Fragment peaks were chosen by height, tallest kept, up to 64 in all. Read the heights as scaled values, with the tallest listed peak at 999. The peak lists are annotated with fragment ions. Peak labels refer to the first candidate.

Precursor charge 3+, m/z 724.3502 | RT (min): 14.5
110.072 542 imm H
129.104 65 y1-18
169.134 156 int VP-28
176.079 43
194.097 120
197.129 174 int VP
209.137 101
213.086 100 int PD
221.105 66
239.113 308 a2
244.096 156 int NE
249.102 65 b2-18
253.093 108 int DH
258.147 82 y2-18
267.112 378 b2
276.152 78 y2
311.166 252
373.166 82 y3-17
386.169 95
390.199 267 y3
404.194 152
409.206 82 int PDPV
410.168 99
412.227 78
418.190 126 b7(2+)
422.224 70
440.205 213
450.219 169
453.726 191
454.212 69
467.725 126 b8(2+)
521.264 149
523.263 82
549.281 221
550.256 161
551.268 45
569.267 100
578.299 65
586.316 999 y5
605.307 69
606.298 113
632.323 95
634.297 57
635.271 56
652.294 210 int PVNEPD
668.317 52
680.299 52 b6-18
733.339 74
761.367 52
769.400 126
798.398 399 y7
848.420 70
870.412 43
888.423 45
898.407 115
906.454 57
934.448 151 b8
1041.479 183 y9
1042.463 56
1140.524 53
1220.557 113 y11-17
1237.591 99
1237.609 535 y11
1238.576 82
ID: HETSKDHVPVNEPDPVNEK (probable)
Molecular formula: C92H143N27O34; Precursor mass error: -0.1 ppm; Matched intensity: 59%; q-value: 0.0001; Source protein: Uncharacterized protein (U3KPB9); Protein positions: 1015-1033; Taxon: Oryctolagus cuniculus; Measured neutral mass: 2170.029 Da; Order not fixed by the main ion series: H1-E2, T3-H7, P9-V10, N11-E12, P13-D14, P15-V16, E18-K19

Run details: The biological material was derived from Oryctolagus cuniculus. Sample details: strain: paternal line R; material: seminal plasma; extract: 1D SDS-PAGE gel slices, in-gel trypsin digest. Proteins were digested with trypsin. Instrument | TripleTOF 5600.